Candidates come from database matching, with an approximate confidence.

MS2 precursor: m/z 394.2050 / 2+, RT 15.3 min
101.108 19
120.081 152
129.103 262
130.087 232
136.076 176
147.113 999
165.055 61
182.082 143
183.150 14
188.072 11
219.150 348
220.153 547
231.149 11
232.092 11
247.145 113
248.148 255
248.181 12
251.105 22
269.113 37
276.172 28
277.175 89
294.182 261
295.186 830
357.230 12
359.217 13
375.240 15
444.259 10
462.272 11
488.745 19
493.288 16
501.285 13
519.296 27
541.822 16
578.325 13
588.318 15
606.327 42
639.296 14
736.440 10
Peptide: no peptide assigned

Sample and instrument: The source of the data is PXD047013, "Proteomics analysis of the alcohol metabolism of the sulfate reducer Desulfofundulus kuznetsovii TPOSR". Sample origin: Desulfofundulus sp. TPOSR. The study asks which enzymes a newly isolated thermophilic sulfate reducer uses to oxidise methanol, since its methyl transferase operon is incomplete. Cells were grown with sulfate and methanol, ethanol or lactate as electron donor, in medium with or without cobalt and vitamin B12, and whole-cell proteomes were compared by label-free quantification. Experimental condition: strain: TPOSR (DSM 110707); genome: GCF_011393055.1; material: cells; treatment: lactate (20 mM) as electron donor; time: mid-exponential phase. Digestion of the proteins employed trypsin. Instrument used: Orbitrap Exploris 480. Fragmentation used: HCD.